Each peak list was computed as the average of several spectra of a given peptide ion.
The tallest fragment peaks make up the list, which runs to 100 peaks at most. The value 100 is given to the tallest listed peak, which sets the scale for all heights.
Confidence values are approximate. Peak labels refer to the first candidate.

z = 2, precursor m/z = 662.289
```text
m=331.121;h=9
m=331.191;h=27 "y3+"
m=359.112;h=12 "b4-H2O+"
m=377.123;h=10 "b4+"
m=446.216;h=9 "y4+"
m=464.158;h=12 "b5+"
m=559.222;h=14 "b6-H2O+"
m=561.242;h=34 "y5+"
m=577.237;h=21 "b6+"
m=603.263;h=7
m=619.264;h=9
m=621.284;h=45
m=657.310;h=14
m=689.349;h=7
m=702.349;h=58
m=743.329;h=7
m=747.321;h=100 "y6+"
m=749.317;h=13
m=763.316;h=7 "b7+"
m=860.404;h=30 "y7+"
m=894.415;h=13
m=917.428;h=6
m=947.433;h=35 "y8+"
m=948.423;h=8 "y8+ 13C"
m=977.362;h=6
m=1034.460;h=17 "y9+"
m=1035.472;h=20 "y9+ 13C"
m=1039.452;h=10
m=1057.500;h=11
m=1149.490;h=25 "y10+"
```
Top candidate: SSDSSLWDDPSK
ID confidence: 99%
Competing matches: none found
Monoisotopic mass: 1322.5626 Da
Explained intensity: 64%
Backbone bonds with an ion: 8 of 11
Order not fixed by the main ion series: P10-K12

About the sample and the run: Material from Zea mays was analysed. Fragmentation mode: CID.